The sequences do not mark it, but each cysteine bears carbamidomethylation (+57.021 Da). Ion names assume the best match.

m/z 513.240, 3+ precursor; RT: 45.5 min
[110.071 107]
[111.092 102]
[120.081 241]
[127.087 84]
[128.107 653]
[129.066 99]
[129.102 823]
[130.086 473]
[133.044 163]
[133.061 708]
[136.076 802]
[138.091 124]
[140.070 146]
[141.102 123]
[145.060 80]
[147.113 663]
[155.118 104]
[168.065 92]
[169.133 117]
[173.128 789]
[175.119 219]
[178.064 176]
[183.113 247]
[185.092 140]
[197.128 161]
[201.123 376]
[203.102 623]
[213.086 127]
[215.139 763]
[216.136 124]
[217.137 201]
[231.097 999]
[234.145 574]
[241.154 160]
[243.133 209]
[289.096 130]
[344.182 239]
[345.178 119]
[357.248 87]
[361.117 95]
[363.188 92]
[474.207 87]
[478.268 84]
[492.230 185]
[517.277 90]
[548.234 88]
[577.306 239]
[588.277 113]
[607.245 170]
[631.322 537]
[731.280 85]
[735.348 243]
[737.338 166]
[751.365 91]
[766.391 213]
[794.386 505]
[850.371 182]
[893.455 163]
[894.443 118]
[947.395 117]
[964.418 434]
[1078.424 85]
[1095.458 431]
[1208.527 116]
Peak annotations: 147.113: y1 +K; 234.145: y2 +S; 363.188: y3 +E; 492.230: y4 +E; 607.245: y5 +D; 735.348: y6 +K; 850.371: y7 +D; 964.418: y8 +N; 1095.458: y9 +M; 548.234: y9++; 1208.527: y10 +I; 201.123: b2 +VT; 129.102: y1-H2O; 130.086: y1-NH3; 216.136: y2-H2O; 345.178: y3-H2O; 947.395: y8-NH3; 474.207: y8-NH3++; 1078.424: y9-NH3; 183.113: b2-H2O; 173.128: a2; 344.182: internal TEI; 361.117: internal MND
Assignment: VTEIMNDKDEESK
ID confidence: very strong, 99%
PTMs: none
Matched intensity: 40%
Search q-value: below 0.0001
Protein: Elongation factor Tu, chloroplastic (TUFB1, P46280)
Order taken from the database: V1-T2

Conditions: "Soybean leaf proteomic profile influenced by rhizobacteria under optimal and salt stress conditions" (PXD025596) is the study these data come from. Derived from Glycine max. Conditions of this sample: material: leaf; setting: growth chamber, vermiculite; time: 28 days after planting. Proteins were cut into peptides with trypsin. The instrument used was Q Exactive HF.